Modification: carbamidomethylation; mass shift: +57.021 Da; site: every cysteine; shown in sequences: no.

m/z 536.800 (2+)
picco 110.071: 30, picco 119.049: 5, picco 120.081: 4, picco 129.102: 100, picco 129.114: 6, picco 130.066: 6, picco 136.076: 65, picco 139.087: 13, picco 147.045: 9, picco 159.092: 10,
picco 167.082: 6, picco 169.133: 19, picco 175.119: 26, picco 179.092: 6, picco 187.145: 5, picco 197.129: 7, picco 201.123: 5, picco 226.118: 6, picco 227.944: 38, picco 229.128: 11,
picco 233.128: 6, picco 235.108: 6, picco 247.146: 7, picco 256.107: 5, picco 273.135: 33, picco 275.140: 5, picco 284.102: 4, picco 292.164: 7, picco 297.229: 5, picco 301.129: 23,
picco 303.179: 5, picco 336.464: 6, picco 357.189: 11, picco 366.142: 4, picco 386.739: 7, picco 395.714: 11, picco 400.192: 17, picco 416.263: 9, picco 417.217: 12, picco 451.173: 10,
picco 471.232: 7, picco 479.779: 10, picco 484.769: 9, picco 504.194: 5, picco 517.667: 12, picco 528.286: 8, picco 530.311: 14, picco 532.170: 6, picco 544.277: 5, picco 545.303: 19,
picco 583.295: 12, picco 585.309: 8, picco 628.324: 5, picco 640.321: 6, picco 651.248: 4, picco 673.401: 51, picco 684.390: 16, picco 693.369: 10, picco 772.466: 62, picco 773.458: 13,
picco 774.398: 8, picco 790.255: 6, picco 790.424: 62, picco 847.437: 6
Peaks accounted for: 175.119 -> y1 | 303.179 -> y2 | 416.263 -> y3 | 545.303 -> y4 | 673.401 -> y5 | 772.466 -> y6 | 386.739 -> y6^2+ | 479.779 -> y7^2+ | 301.129 -> b2 | 400.192 -> b3 | 528.286 -> b4 | 284.102 -> b2-NH3 | 640.321 -> b5-NH3 | 273.135 -> a2 | 129.114 -> R immonium | 159.092 -> W immonium
Suggested sequence: NWVKELQR - 99%
Modified residues: none | Theoretical neutral mass: 1071.5825 Da | Share of listed intensity explained: 32% | Bond coverage: 7 of 7 | Precursor neutral mass: 1071.585 Da | Order not fixed by the main ion series: none

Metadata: Species in the dataset: Mus musculus and Heterocephalus glaber. The sample: extract: in-gel tryptic digest. The protease used was trypsin. These are HCD spectra acquired on Orbitrap Exploris 480.